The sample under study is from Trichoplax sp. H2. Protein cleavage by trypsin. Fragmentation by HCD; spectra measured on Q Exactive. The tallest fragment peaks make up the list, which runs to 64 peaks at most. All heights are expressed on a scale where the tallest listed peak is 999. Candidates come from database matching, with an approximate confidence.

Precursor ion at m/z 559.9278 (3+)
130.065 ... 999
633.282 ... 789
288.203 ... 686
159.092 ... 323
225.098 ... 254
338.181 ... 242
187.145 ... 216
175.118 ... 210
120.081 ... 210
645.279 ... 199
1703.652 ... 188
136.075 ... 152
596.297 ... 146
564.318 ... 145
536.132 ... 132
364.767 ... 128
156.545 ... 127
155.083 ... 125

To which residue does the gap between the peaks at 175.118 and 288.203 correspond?
Gap: 113.085 | Match: leucine or isoleucine (L/I) | Residue mass: 113.084

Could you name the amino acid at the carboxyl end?
R = arginine.

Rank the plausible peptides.
SHIC[Carbamidomethyl]FWTIDDDLR - almost certain

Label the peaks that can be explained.
imm F 120.08
imm W 159.09
y1 175.12
b2 225.10
y2 288.20
b3 338.18
y5 633.28
b5 645.28